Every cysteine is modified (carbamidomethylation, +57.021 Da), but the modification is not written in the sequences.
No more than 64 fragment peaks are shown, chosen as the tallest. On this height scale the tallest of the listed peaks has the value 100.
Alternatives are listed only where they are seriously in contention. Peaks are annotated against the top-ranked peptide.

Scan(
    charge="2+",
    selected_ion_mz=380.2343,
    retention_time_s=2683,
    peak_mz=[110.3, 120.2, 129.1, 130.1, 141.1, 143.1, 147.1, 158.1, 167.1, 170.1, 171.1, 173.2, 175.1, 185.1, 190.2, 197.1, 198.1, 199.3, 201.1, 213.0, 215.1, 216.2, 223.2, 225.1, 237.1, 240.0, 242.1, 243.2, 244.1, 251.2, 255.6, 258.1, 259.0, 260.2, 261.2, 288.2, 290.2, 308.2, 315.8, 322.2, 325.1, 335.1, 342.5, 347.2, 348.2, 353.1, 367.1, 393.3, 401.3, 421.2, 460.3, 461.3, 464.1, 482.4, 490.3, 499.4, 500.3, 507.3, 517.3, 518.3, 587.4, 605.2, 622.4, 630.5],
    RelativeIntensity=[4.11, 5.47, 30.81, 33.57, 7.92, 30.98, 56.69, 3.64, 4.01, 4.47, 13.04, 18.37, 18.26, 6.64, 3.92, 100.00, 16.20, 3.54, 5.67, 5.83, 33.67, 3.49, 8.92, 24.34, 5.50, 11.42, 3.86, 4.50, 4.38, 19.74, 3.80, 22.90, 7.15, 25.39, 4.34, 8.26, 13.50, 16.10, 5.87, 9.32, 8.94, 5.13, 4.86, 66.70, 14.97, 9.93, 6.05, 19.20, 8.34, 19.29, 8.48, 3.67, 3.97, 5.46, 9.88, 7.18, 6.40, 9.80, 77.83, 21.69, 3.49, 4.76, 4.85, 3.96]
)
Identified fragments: 129.1 (y1-H2O); 147.1 (y1); 215.1 (a2); 225.1 (b2-H2O); 260.2 (y2); 347.2 (y3); 460.3 (y4); 482.4 (b5-H2O); 499.4 (y5-H2O); 517.3 (y5); 518.3 (y5 iso1); 630.5 (y6)
Candidate peptides: {"ELGLSIK": "near certain"}
Modified residues: none
Chemical formula: C34H62N8O11
Calculated monoisotopic mass: 758.4538 Da
Precursor error: +0.3 ppm
Share of listed intensity explained: 38%
Bonds covered: 6 of 6
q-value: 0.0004

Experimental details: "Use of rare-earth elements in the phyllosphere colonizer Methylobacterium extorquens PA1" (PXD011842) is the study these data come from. This one is from Methylorubrum extorquens PA1. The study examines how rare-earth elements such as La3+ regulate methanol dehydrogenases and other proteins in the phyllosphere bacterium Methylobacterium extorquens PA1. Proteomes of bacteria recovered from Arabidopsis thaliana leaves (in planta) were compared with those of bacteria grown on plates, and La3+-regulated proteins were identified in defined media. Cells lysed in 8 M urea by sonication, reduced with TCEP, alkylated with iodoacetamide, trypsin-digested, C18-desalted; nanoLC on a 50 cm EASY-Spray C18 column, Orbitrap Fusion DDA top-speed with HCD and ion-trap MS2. Sample details: strain: PA1; material: bacterial cells. The digesting enzyme was trypsin. Instrument: Orbitrap Fusion; fragmentation: HCD. MS2 resolution: low (0.5 m/z tolerance).